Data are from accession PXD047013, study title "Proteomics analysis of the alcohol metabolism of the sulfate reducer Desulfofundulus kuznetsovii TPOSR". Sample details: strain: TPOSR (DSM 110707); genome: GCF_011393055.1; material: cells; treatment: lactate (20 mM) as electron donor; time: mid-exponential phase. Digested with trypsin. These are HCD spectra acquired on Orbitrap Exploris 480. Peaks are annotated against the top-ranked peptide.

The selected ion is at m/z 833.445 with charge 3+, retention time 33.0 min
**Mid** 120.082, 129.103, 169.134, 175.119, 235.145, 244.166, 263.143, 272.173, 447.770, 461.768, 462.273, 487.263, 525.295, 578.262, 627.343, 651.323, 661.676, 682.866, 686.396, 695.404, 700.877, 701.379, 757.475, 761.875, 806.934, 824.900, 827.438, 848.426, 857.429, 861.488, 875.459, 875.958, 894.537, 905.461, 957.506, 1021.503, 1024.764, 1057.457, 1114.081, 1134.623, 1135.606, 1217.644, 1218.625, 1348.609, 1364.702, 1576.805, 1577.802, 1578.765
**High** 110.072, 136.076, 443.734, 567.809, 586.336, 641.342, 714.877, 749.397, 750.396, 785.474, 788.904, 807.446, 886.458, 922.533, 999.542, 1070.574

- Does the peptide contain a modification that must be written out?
  No reportable modification.

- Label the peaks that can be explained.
  750.396 b13²⁺, 886.458 y7, 922.533 b8, 749.397 y6, 110.072 H immonium, 785.474 b7, 788.904 y13²⁺, 567.809 b10²⁺, 999.542 y8, 586.336 y5, 136.076 Y immonium, 443.734 y7²⁺, 1070.574 y9, 641.342 b11²⁺, 714.877 b12²⁺, 1577.802 y13+i, 1576.805 y13, 806.934 b14²⁺, 682.866 y11²⁺, 857.429 y14²⁺, 875.958 b15²⁺+i, 757.475 a7, 487.263 y4, 686.396 b6, 827.438 parent-H2O³⁺, 1134.623 b10, 1217.644 y10, 175.119 y1, 848.426 y14-H2O²⁺, 462.273 b8²⁺+i, 578.262 int(PDFFA), 461.768 b8²⁺, 894.537 a8, 875.459 b15²⁺, 120.082 F immonium, 272.173 y2, 1364.702 y11, 1114.081 b19²⁺

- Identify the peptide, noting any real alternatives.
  {"GRLPVYVHPDFFALHYVSQPR": 0.99}